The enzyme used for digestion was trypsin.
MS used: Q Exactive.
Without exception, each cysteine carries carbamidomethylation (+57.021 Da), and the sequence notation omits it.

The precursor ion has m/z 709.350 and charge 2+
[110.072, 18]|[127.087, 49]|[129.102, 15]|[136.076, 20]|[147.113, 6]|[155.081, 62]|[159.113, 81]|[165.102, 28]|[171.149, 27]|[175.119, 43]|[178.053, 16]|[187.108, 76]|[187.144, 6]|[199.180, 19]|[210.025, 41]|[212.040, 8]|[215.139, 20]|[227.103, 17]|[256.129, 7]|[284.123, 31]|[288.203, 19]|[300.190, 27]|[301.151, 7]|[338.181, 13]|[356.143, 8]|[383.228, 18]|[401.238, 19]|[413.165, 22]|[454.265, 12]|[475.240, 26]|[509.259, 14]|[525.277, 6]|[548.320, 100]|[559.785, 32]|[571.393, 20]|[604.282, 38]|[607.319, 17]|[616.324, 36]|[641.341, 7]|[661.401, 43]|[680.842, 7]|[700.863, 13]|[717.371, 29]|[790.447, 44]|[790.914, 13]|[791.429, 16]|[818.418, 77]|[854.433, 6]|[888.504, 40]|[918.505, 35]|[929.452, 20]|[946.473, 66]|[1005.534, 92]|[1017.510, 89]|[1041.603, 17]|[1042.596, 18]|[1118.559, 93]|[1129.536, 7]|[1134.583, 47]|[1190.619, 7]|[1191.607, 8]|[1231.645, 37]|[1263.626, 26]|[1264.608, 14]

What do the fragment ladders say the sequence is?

Precursor m/z 709.350 at 2+ works out to 1416.685 Da neutral mass.

y series, read from the C-terminus, starting from water plus a proton (19.018):
y1 175.119: +156.101 = R
y2 288.203: +113.084 = L/I
y4 548.320: +260.117 = a gap, perhaps L/I + M(+15.99), or P + Y
y5 661.401: +113.081 = L/I
y6 790.447: +129.046 = E
y7 918.505: +128.058 = Q
y8 1005.534: +87.029 = S
y9 1134.583: +129.049 = E
y10 1263.626: +129.043 = E
From the last y ion up to MH+: 154.07 = a gap, perhaps G + P

Reading from the N-terminal end, the b series starts at a proton (1.007):
b2 155.081: +154.074 = a gap, perhaps G + P
b3 284.123: +129.042 = E
b4 413.165: +129.042 = E

Together the steps give <gap 154.074>EESQEL<gap 260.117>LR, with each open stretch written as its mass. L = Leu or Ile.

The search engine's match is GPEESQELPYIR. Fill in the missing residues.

- GP: calculated 154.074, observed 154.074
- PY: calculated 260.116, observed 260.117
The peptide's calculated mass is 1416.689 Da.

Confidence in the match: 0.99
Labelled peaks: y1 = 175.119, y2 = 288.203, y4 = 548.320, y5 = 661.401, y6 = 790.447, y7 = 918.505, y8 = 1005.534, y9 = 1134.583, y10 = 1263.626, y11^2+ = 680.842, b2 = 155.081, b3 = 284.123, b4 = 413.165, a2 = 127.087, a3 = 256.129, internal-PEE = 356.143, imm(Y) = 136.076
Another precursor seems to contribute: SVLTAQTIEHYR (2+), giving b2 = 187.108, b3 = 300.190, y2 = 338.181, b4 = 401.238, y3 = 475.240, y4 = 604.282, y5 = 717.371, y6 = 818.418, y7 = 946.473, y8 = 1017.510, y9 = 1118.559, y10 = 1231.645